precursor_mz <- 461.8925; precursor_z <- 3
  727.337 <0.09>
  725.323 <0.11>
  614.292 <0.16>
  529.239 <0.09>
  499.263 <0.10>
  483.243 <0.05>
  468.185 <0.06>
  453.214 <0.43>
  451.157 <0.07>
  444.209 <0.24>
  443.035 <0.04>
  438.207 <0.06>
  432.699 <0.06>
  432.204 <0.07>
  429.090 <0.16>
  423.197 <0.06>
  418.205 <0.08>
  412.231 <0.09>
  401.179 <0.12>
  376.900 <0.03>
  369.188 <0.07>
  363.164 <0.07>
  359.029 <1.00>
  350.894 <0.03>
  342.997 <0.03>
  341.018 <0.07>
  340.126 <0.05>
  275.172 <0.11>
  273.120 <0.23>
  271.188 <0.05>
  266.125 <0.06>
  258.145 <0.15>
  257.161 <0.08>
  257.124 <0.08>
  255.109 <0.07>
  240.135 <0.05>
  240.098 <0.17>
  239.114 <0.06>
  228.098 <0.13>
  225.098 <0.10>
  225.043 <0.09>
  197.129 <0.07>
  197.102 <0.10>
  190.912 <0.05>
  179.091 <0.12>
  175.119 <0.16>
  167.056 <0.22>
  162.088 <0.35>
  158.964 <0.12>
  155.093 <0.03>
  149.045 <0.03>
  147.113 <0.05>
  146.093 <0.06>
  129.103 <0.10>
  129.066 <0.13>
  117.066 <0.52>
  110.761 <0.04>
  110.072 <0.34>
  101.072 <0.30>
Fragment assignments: y1 147.113, y2 275.172, y3 412.231, y4 499.263, y5 614.292, b2 273.120, b3 401.179, b4 529.239, y1-H2O 129.103, y2-H2O 257.161, y2-NH3 258.145, y6-NH3 725.323, y6-NH3²⁺ 363.164, y8-H2O²⁺ 483.243, b2-H2O 255.109, a1 117.066, int(DSH) 340.126, int(LQDS) 444.209, int(QDSH) 468.185, imm Q 101.072, imm H 110.072
Top hit: [Carbamidomethyl]-SQQQLQDSHQK, probability 75% or other, probability 25%

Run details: Protein digestion was performed with trypsin.